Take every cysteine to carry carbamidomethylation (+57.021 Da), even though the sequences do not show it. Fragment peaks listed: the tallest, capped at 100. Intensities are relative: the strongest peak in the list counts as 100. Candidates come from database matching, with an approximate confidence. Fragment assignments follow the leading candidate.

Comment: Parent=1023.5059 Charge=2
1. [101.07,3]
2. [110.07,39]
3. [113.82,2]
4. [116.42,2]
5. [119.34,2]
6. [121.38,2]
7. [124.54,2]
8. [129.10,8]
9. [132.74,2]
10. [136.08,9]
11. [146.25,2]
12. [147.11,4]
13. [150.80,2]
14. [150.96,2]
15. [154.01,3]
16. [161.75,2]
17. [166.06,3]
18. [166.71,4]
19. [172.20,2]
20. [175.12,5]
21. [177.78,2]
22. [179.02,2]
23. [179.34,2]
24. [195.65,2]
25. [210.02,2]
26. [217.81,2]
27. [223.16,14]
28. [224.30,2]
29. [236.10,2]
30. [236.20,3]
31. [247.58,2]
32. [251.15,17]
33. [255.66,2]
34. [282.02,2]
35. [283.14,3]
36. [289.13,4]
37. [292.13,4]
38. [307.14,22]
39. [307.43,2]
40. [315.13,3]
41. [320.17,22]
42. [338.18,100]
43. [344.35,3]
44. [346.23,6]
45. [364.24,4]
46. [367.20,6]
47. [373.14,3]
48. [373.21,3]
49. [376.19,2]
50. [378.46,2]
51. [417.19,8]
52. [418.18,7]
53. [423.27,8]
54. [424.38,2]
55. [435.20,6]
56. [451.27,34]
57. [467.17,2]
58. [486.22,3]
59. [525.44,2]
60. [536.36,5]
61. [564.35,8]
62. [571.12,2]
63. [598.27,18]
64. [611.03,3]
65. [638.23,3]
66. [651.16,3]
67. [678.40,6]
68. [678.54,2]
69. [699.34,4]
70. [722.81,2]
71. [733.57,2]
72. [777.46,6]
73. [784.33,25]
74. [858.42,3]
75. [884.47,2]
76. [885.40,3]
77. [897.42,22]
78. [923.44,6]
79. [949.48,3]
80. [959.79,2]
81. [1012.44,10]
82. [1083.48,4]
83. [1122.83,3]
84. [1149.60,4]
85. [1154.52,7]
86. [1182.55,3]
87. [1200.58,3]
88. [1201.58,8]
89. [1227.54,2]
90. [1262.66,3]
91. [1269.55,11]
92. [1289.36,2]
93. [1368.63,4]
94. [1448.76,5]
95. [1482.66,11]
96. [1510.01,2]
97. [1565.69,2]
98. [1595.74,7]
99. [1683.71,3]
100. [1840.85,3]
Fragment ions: y_1 = 147.11 | y_2 = 307.14 | y_3 = 435.20 | y_4 = 598.27 | y_6 = 784.33 | y_7 = 897.42 | y_8 = 1012.44 | y_9 = 1083.48 | y_10 = 1154.52 | y_11 = 1269.55 | y_13 = 1482.66 | y_14 = 1595.74 | y_16²⁺ = 923.44 | b_3 = 338.18 | b_4 = 451.27 | b_5 = 564.35 | b_6 = 678.40 | b_7 = 777.46 | b_11 = 1149.60 | b_14 = 1448.76 | y_1-H2O = 129.10 | y_2-H2O = 289.13 | y_3-H2O = 417.19 | y_3-NH3 = 418.18 | b_3-H2O = 320.17 | a_4 = 423.27 | a_5 = 536.36 | int. IH-CO = 223.16 | int. IH = 251.15 | int. YQ = 292.13 | int. IHI = 364.24 | immonium Q = 101.07 | immonium H = 110.07 | immonium Y = 136.08
ID: SIHILNVDAADIGEYQCK
How sure: 99%
Competing matches: none in contention
Modifications: only the fixed ones; Chemical formula: C88H140N24O30S; Theoretical neutral mass: 2044.9888 Da; Error: +4.1 ppm; Share of listed intensity explained: 72%; Bonds covered: 15 of 17; Taxon: Homo sapiens; Precursor neutral mass: 2044.997 Da; Residues the ladder does not order: S1-I2, G13-E14

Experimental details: The biological material was derived from Homo sapiens. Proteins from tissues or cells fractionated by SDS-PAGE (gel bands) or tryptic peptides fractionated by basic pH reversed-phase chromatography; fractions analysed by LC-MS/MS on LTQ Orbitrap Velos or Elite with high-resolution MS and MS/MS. Sample conditions: clinical group: histologically normal; time: adult; material: heart; extract: basic reversed-phase peptide fractionation; method: basic reversed-phase fractionation, LTQ Orbitrap Velos; fraction: 13. The data were collected using HCD fragmentation.